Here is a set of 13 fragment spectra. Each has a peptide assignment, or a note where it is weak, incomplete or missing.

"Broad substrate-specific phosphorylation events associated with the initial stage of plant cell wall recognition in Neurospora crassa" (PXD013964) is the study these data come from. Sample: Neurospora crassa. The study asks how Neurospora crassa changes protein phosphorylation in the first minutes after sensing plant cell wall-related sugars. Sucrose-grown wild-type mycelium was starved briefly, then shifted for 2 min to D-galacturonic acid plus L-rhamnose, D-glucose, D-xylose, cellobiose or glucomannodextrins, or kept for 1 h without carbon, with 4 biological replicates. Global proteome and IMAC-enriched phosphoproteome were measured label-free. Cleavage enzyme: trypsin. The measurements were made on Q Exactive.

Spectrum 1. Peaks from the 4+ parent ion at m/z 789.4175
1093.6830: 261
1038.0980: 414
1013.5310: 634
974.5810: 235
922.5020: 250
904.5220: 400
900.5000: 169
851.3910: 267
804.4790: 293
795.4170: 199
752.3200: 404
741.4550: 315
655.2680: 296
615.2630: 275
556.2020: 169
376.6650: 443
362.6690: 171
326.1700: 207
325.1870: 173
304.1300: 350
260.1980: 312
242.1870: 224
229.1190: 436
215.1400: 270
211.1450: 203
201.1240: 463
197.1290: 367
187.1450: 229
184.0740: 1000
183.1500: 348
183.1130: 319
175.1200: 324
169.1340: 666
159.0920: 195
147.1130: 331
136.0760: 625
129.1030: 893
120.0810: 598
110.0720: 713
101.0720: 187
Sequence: IDPVSDTDHVPLNLAC[Carbamidomethyl]QHGSVAIVELLLK at M+1
Confidence: 50%
Not ruled out: IDPVSDTDHVPLN[Deamidated]LAC[Carbamidomethyl]QHGSVAIVELLLK - 5%
Deamidation and a 13C precursor both add about 1 Da.
Matched peaks, taking the likeliest candidate:
129.1030,y1-18
110.0720,immonium H
201.1240,a2
229.1190,b2
1038.0980,y19(2+)
147.1130,y1
260.1980,y2
615.2630,int(PVSDTD)
187.1450,y3(2+)
242.1870,y2-18
326.1700,b3
101.0720,immonium Q
325.1870,int(PLN)

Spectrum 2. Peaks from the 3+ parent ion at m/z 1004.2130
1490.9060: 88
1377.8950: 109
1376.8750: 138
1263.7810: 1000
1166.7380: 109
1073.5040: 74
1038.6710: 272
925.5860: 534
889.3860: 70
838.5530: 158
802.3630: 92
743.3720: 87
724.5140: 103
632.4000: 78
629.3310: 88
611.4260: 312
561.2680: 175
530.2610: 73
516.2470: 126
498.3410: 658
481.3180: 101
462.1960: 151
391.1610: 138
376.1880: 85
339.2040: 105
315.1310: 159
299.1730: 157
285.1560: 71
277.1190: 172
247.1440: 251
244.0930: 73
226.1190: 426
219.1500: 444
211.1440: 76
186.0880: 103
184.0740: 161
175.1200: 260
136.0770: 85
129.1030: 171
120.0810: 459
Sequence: VFENALASLSEDDKNLPQISNILPLLR at M+1
Confidence: 98%
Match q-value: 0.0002
Matched peaks:
1263.7810,y11
498.3410,y4
925.5860,y8
120.0810,immonium F
219.1500,a2
226.1190,int(PQ)
611.4260,y5
1038.6710,y9
175.1200,y1
247.1440,b2
561.2680,b5
277.1190,int(FE)
315.1310,int(ENA)
838.5530,y7
299.1730,int(NAL)
391.1610,int(FEN)
1376.8750,y12
1166.7380,y10
339.2040,int(LPQ)
724.5140,y6
186.0880,int(NA)
481.3180,y4-17
1490.9060,y13
376.1880,b3
632.4000,y11(2+)
211.1440,int(LP)
244.0930,int(EN)

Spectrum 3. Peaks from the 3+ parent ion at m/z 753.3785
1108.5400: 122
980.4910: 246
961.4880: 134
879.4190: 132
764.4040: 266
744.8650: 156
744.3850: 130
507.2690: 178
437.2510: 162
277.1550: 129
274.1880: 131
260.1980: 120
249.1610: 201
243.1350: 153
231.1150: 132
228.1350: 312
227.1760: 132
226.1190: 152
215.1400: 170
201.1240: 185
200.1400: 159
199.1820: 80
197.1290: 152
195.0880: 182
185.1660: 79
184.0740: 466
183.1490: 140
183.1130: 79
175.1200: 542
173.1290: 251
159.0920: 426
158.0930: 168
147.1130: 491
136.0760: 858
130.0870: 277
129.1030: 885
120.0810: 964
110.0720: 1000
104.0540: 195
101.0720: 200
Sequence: YEKPASALAAFQTDGTVFQGR at M+1
Confidence: 85%
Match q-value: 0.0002
Matched peaks:
120.0810,immonium F
136.0760,immonium Y
175.1200,y1
764.4040,y7
980.4910,y9
101.0720,immonium Q
507.2690,y4
158.0930,y1-17
879.4190,y8
1108.5400,y10

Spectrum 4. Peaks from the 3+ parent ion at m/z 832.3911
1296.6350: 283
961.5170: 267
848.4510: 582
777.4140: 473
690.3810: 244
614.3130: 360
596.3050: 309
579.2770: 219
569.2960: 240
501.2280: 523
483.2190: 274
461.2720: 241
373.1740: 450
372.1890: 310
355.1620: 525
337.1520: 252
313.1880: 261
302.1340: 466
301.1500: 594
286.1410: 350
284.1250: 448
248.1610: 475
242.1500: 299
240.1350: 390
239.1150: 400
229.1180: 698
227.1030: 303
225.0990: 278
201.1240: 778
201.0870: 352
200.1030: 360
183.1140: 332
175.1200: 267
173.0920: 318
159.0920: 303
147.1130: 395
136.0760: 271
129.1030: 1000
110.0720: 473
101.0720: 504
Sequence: LDGSQTWSVSHDGYLASTQNVTK at M+1
Confidence: 65%
Not ruled out: LDGSQ[Deamidated]TWSVSHDGYLASTQNVTK - 25%
Deamidation and a 13C precursor both add about 1 Da.
Matched peaks, taking the likeliest candidate:
129.1030,y1-18
201.1240,a2
229.1180,b2
848.4510,y8
355.1620,b4-18
501.2280,b5
101.0720,immonium Q
248.1610,y2
110.0720,immonium H
777.4140,y7
373.1740,b4
147.1130,y1
286.1410,b3
159.0920,immonium W
1296.6350,y12
225.0990,int(SH)
483.2190,b5-18
136.0760,immonium Y
961.5170,y9
690.3810,y6
461.2720,y4

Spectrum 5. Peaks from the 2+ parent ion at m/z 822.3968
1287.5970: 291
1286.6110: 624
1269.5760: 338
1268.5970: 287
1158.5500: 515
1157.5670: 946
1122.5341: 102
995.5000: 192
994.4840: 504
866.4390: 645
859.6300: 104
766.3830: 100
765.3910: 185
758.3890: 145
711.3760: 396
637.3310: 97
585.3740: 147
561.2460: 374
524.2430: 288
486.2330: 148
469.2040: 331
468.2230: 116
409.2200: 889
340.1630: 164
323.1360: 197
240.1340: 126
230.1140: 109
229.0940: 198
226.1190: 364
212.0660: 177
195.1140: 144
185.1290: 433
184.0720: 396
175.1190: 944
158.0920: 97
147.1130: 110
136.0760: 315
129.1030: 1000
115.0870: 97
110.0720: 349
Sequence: NNKEYQTQIDAYR at M+1
Confidence: 99%
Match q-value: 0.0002
Matched peaks:
1157.5670,y9
175.1190,y1
409.2200,y3
866.4390,y7
1286.6110,y10
994.4840,y8
1269.5760,y10-17
469.2040,b4-17
136.0760,immonium Y
1287.5970,b11-18
524.2430,y4
1268.5970,y10-18
229.0940,b2
765.3910,y6
212.0660,b2-17
340.1630,b3-17
486.2330,b4
468.2230,b4-18
230.1140,int(QT)
637.3310,y5
158.0920,y1-17

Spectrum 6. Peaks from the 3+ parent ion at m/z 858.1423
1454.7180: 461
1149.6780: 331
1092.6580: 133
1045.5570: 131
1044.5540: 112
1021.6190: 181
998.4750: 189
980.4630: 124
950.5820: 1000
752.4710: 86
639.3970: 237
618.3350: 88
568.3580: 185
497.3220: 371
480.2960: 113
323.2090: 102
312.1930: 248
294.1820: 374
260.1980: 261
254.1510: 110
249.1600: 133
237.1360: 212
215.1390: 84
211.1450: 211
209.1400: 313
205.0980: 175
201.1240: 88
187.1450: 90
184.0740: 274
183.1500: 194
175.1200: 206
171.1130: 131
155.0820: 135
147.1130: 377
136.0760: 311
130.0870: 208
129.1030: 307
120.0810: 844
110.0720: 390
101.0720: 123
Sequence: FGSQAGFGFVPLTLGAAPTLAAPPKR at M+1
Confidence: 90%
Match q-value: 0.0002
Matched peaks:
950.5820,y9
120.0810,immonium F
294.1820,int(PLT-18)
497.3220,y4
1149.6780,y12
312.1930,int(PLT)
639.3970,y6
211.1450,int(PL)
175.1200,y1
183.1500,int(PL-28)
998.4750,b10
568.3580,y5
1021.6190,y10
205.0980,b2
1092.6580,y11
171.1130,int(LG)
980.4630,b10-18
101.0720,immonium Q
480.2960,y4-17
323.2090,int(PPK)
187.1450,int(LT-28)
215.1390,int(LT)

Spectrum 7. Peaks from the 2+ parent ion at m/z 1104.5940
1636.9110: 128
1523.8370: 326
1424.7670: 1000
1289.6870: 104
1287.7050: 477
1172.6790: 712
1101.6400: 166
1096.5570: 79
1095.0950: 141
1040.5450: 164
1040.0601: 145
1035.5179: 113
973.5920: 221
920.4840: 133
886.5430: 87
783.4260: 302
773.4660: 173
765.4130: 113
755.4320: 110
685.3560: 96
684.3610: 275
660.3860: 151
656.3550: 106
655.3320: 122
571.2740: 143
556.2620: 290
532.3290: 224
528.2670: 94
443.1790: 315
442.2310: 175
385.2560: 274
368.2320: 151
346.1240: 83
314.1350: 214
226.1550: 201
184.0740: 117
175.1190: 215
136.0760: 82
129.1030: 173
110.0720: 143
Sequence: KPTDELVHDAQSLLQFPIR at M+1
Confidence: 99%
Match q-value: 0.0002
Matched peaks:
1424.7670,y12
1172.6790,y10
1287.7050,y11
1523.8370,y13
443.1790,int(PTDE)
783.4260,b7
556.2620,int(PTDEL)
684.3610,b6
385.2560,y3
532.3290,y4
973.5920,y8
175.1190,y1
314.1350,int(PTD)
226.1550,b2
442.2310,b4
773.4660,y6
1101.6400,y9
660.3860,y5
368.2320,y3-17
1040.0601,y18(2+)
571.2740,b5
110.0720,immonium H
1095.0950,precursor-18(2+)
920.4840,b8
1636.9110,y14
655.3320,int(PTDELV)
1035.5179,b9
765.4130,b7-18
755.4320,a7
886.5430,y7
346.1240,int(TDE)

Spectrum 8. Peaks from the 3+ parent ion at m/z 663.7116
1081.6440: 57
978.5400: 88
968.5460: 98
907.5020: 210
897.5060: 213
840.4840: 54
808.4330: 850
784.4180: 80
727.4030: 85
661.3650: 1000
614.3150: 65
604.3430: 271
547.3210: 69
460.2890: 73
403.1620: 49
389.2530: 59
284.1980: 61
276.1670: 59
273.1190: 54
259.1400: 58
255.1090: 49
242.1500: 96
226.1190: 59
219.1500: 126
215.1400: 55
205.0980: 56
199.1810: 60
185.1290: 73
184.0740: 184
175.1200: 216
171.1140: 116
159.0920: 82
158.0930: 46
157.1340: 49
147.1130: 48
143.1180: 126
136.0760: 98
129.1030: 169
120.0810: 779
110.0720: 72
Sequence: LNKEELIGLAVFGGSAITR at M+1
Confidence: 99%
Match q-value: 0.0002
Matched peaks:
661.3650,y7
808.4330,y8
120.0810,immonium F
604.3430,y6
175.1200,y1
897.5060,b8
907.5020,y9
143.1180,int(IG-28)
171.1140,int(IG)
242.1500,int(GLA)
978.5400,y10
727.4030,b6
185.1290,int(LA)
460.2890,y4
547.3210,y5
614.3150,b5
284.1980,int(LIG)
389.2530,y3
276.1670,y2
259.1400,y2-17
205.0980,int(FG)
215.1400,int(IT)
840.4840,b7
273.1190,int(GGSA)
157.1340,int(LA-28)
158.0930,y1-17

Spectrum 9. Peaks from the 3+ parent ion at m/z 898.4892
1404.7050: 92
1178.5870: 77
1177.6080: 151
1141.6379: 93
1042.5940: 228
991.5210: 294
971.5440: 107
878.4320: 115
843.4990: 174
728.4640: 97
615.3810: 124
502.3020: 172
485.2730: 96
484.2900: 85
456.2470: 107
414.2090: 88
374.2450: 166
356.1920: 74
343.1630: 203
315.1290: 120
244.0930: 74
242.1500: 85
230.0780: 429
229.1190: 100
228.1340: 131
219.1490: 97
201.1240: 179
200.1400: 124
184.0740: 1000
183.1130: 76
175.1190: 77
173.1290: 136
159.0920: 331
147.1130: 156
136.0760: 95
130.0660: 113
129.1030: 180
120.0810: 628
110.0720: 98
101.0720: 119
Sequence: DNIIIDHGIWLNFVAQDLLQNIK at M+1
Confidence: 95%
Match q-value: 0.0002
Matched peaks:
120.0810,immonium F
230.0780,b2
159.0920,immonium W
991.5210,b9
1042.5940,y9
343.1630,b3
129.1030,y1-18
201.1240,int(ID-28)
843.4990,y7
502.3020,y4
374.2450,y3
147.1130,y1
1177.6080,b10
228.1340,int(NI)
200.1400,int(NI-28)
615.3810,y5
315.1290,int(AQD)
101.0720,immonium Q
878.4320,b8
456.2470,b4
971.5440,y8
229.1190,int(ID)
110.0720,immonium H
728.4640,y6
485.2730,y4-17
1141.6379,y10
1404.7050,b12
242.1500,int(LQ)
484.2900,y4-18
356.1920,int(LQN)
244.0930,int(QD)

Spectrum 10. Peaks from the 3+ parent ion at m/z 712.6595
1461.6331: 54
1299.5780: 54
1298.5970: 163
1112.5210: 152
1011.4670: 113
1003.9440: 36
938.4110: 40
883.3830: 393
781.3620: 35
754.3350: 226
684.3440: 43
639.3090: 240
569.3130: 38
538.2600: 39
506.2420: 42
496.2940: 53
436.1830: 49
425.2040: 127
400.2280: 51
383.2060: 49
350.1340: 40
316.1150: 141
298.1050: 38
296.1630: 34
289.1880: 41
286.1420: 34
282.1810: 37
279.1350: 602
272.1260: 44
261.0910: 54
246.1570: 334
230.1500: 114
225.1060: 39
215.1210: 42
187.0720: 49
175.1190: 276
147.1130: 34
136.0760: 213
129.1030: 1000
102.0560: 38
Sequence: KMEGEVYGETKEDTYEAR at M+1
Confidence: 99%
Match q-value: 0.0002
Matched peaks:
883.3830,y7
246.1570,y2
175.1190,y1
639.3090,y5
754.3350,y6
136.0760,immonium Y
1298.5970,y11
1112.5210,y9
316.1150,int(EGE)
230.1500,int(TK)
1011.4670,y8
1461.6331,y12
261.0910,int(ME)
187.0720,int(EG)
506.2420,y8(2+)
938.4110,y16(2+)
350.1340,int(YGE)
538.2600,y4
102.0560,immonium E
298.1050,int(EGE-18)
1003.9440,y17(2+)
286.1420,int(GEV)

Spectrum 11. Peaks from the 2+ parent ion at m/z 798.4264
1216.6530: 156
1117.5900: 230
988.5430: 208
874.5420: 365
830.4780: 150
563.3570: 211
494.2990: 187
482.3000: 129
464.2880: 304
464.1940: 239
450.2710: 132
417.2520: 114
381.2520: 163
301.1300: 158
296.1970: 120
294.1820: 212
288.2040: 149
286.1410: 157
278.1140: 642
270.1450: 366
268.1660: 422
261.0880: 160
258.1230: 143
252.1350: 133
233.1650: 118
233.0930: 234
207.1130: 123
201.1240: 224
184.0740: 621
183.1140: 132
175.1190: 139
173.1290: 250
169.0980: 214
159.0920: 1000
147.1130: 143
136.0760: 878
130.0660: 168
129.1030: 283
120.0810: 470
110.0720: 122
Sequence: YNWAWPAVLTVFK at M+1
Confidence: 99%
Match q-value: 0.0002
Matched peaks:
159.0920,immonium W
136.0760,immonium Y
278.1140,b2
120.0810,immonium F
268.1660,int(PAV)
874.5420,y8
129.1030,y1-18
173.1290,int(TV-28)
464.1940,b3
201.1240,int(TV)
169.0980,int(PA)
294.1820,y2
494.2990,y4
381.2520,int(PAVL)
261.0880,b2-17
301.1300,int(NW)
147.1130,y1
258.1230,int(WA)
183.1140,int(TV-18)
482.3000,int(PAVLT)

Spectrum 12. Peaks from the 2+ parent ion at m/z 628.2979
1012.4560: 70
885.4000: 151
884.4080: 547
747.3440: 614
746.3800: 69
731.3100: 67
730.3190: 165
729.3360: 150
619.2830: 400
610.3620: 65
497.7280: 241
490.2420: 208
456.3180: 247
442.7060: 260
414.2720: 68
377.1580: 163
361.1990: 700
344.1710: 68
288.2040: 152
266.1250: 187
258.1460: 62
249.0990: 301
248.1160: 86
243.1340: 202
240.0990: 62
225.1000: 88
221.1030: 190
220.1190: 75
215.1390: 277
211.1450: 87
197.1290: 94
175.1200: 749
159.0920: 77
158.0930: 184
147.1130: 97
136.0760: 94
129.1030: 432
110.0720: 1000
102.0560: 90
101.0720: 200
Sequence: LEQHQEEWR at M+1
Confidence: 99%
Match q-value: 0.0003
Matched peaks:
110.0720,immonium H
175.1200,y1
361.1990,y2
747.3440,y5
884.4080,y6
619.2830,y4
215.1390,a2
442.7060,y6(2+)
497.7280,y7-18(2+)
490.2420,y3
243.1340,b2
101.0720,immonium Q
266.1250,int(QH)
158.0930,y1-17
730.3190,y5-17
729.3360,y5-18
102.0560,immonium E
159.0920,immonium W
1012.4560,y7
344.1710,y2-17

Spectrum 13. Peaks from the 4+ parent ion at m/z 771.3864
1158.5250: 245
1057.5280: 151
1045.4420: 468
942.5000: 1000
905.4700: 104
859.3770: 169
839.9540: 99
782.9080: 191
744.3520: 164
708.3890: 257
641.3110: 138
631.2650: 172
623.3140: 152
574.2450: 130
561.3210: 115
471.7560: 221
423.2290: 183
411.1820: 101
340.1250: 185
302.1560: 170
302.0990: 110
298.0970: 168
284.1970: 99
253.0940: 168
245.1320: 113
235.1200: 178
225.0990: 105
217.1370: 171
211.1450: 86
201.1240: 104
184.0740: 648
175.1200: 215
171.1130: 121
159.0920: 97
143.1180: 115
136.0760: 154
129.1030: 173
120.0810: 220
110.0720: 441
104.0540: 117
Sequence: HC[Carbamidomethyl]LYGLDADLIMLGLLSHDPHFC[Carbamidomethyl]LLR at M+3
Confidence: 99%
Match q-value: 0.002
Matched peaks:
942.5000,y7
1045.4420,b9
110.0720,immonium H
708.3890,y5
1158.5250,b10
471.7560,y7(2+)
120.0810,immonium F
175.1200,y1
782.9080,y13(2+)
340.1250,int(SHD)
423.2290,y6(2+)
235.1200,int(PH)
631.2650,b5
217.1370,int(IM-28)
302.1560,int(MLG)
859.3770,b7
298.0970,b2
253.0940,int(HD)
744.3520,b6
136.0760,immonium Y
1057.5280,y8
641.3110,y10(2+)
574.2450,b4
171.1130,int(GL)
104.0540,immonium M
143.1180,int(GL-28)
561.3210,y4
245.1320,int(IM)
302.0990,int(DAD)
225.0990,int(SH)
201.1240,int(LS)
411.1820,b3
284.1970,int(LGL)